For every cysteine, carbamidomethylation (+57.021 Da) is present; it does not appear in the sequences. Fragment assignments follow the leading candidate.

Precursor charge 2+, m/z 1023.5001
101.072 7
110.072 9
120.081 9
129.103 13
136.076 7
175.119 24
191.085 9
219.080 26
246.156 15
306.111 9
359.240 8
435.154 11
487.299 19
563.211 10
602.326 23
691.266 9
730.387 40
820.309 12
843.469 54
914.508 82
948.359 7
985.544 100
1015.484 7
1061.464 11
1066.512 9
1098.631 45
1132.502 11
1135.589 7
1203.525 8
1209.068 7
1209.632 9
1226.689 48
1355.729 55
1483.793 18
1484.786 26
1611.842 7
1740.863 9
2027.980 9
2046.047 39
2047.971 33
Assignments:
  175.119 y1+
  246.156 y2+
  359.240 y3+
  487.299 y4+
  602.326 y5+
  730.387 y6+
  843.469 y7+
  914.508 y8+
  985.544 y9+
  1098.631 y10+
  1226.689 y11+
  1355.729 y12+
  1483.793 y13+
  1611.842 y14+
  1740.863 y15+
  219.080 b2+
  306.111 b3+
  435.154 b4+
  563.211 b5+
  691.266 b6+
  820.309 b7+
  948.359 b8+
  1061.464 b9+
  1132.502 b10+
  1203.525 b11+
  191.085 a2+
  101.072 imm. Q
  1484.786 y13+ M+1
Best candidate: M(+15.99)ASEQQEQLAALQDQLAR
Estimated confidence: 0.99
Not ruled out: none
Mods: oxidation on M1; Elemental formula: C83H140N26O32S; Calculated mass: 2044.9848 Da; Mass error: +0.4 ppm; Cleavages seen: 16 of 17; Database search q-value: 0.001; Order not shown by the fragments: M1-A2

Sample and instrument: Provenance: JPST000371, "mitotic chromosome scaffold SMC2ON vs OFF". Sampled organism(s): Gallus gallus. Experimental condition: material: mitotic chromosome scaffold; silac mix: SMC2 on versus SMC2 off. The peptides come from proteins digested with trypsin. MS instrument: LTQ Orbitrap Velos.